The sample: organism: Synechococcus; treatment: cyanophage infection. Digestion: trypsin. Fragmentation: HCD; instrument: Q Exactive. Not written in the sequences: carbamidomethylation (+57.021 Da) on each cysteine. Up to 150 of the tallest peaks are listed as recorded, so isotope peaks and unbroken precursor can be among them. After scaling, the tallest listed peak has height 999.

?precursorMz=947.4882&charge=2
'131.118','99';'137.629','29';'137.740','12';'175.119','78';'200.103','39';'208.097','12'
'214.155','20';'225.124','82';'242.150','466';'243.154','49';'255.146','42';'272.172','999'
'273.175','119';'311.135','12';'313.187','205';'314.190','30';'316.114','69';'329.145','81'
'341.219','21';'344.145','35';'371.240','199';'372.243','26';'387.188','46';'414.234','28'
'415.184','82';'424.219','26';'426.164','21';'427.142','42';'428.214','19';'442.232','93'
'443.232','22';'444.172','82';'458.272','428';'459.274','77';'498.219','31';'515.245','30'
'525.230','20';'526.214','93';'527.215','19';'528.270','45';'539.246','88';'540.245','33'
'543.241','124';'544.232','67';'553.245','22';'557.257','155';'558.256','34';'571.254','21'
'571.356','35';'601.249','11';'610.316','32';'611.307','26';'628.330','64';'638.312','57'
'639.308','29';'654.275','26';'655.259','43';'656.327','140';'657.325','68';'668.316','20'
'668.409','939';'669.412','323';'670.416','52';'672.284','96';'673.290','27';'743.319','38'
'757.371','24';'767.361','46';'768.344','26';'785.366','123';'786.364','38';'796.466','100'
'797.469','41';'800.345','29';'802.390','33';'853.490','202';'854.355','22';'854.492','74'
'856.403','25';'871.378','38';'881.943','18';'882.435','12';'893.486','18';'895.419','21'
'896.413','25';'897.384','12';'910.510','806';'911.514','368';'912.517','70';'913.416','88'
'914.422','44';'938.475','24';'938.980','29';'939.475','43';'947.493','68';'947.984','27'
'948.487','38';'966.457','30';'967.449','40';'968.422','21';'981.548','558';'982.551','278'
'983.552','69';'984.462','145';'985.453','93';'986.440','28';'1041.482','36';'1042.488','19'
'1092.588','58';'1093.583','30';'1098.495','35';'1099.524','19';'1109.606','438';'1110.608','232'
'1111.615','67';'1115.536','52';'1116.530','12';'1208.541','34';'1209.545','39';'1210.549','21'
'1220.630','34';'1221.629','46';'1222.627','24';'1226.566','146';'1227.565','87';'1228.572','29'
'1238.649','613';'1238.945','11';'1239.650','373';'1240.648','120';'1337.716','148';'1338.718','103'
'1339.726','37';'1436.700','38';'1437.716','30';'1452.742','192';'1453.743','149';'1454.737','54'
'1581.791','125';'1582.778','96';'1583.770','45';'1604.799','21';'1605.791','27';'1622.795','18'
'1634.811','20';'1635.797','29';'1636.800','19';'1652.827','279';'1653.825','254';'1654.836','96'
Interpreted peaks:
ion	m/z
y2	272.172
y6	668.409
y9	910.510
y12	1238.649
y10	981.548
b2	242.150
y11	1109.606
y4	458.272
y12 13C	1239.650
y9 13C	911.514
y6 13C	669.412
y16	1652.827
y10 13C	982.551
y16 13C	1653.825
y11 13C	1110.608
b3	313.187
y8	853.490
y3	371.240
y14	1452.742
b5	557.257
y14 13C	1453.743
y13	1337.716
b12	1226.566
b9	984.462
b6	656.327
y15	1581.791
b7	785.366
y12 13C2	1240.648
y2 13C	273.175
y13 13C	1338.718
y7	796.466
y16 13C2	1654.836
b4	442.232
b5-18	539.246
b12 13C	1227.565
internal-QAED	444.172
b2-17	225.124
internal-AEDV	415.184
internal-QAE	329.145
y1	175.119
y4 13C	459.274
y8 13C	854.492
y9 13C2	912.517
y10 13C2	983.552
internal-AED	316.114
b6 13C	657.325
precursor^2	947.493
y11 13C2	1111.615
a6	628.330
y11-17	1092.588
b6-18	638.312
y14 13C2	1454.737
y6 13C2	670.416
b2 13C	243.154
y12-17	1221.629
b7-18	767.361
precursor-18^2 13C2	939.475
y2-17	255.146
y7 13C	797.469
b12-17	1209.545
internal-QA	200.103
b14	1436.700
b7 13C	786.364
y13 13C2	1339.726
b10	1041.482
internal-EDV	344.145
y5	571.356
b5 13C	558.256
y12-18	1220.630
b5-18 13C	540.245
y11-17 13C	1093.583
b3 13C	314.190
b9-18	966.457
y16-17	1635.797
b12 13C2	1228.572
precursor-18^2 13C	938.980
a4	414.234
b16-18 13C	1605.791
y3 13C	372.243
b4-18	424.219
b7-17	768.344
a7	757.371
precursor-18^2	938.475
y12-17 13C	1222.627
b4 13C	443.232
b8-18	895.419
b12-17 13C	1210.549
b16-18	1604.799
a2	214.155
y16-18	1634.811
b10 13C	1042.488
y16-17 13C	1636.800
internal-VEQA	428.214
b16	1622.795
y17-18^2	881.943
y9-17	893.486
internal-QAE-18	311.135
Suggested sequence: IQAEDVEQAGGQPISVPR
Assignment confidence: confident
Formula: C80H132N24O29; Precursor error: +1.4 ppm; Cleavages seen: 16 of 17; Precursor neutral mass: 1892.962 Da